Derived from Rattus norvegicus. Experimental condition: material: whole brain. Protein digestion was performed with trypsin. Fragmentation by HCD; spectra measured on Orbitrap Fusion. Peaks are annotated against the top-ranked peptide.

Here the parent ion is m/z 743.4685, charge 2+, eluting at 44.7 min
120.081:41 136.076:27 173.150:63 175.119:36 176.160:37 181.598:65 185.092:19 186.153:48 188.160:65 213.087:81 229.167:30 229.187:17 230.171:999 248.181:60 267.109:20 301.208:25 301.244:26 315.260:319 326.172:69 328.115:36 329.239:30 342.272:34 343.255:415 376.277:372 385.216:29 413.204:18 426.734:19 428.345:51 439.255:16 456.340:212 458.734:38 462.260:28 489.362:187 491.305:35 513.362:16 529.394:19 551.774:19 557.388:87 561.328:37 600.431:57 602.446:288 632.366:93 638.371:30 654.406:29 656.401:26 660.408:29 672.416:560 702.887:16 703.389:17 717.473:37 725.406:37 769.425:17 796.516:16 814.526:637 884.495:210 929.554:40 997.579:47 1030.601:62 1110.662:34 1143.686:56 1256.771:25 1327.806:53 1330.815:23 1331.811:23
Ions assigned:
whole tag	230.171
y5+	814.526
b4+	672.416
b1+	343.255
y1+	376.277
a1+	315.260
y3+	602.446
b2+	456.340
b6+	884.495
y2+	489.362
b3+	557.388
int. DP	213.087
int. PDI	326.172
y7+	1030.601
y8+	1143.686
a2+	428.345
b7+	997.579
y6+	929.554
y4+	717.473
int. DPD	328.115
b8+	1110.662
b4-H2O+	654.406
int. DP-CO	185.092
a3+	529.394
y5-H2O+	796.516
int. PDIL	439.255
Leading candidate: (tmt)-IITDPDILK(tmt) (prob. 99%)
Modified residues: a TMT 6/10/11-plex tag on the N-terminus and a TMT 6/10/11-plex tag on K9
Molecular formula: C63[13C]8H122N12[15N]2O19
Calculated monoisotopic mass: 1484.9220 Da
Precursor mass error: +0.3 ppm
Backbone bonds with an ion: 8 of 8
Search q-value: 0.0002
Precursor neutral mass: 1484.922 Da
Residues the ladder does not order: none